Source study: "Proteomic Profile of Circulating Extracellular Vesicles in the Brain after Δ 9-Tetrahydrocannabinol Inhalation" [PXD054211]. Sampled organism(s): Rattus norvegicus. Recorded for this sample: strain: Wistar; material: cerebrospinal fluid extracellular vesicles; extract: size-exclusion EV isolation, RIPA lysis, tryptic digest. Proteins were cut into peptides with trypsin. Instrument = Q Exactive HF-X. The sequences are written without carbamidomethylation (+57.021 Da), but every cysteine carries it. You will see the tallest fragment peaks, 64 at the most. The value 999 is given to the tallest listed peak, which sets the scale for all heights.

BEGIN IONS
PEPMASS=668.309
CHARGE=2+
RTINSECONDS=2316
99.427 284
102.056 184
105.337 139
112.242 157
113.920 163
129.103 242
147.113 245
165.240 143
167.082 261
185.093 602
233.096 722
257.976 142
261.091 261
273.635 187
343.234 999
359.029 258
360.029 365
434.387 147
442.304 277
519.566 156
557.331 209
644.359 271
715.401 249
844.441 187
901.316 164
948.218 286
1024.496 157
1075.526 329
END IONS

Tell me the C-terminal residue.
Lysine, K.

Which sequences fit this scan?
1. EMSGSEASDVPVK	very strong, 99%

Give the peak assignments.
[(343.234, "y3+"), (233.096, "a2+"), (1075.526, "y11+"), (442.304, "y4+"), (644.359, "y6+"), (261.091, "b2+"), (715.401, "y7+"), (147.113, "y1+"), (129.103, "y1-H2O+"), (557.331, "y5+"), (844.441, "y8+"), (102.056, "a1+")]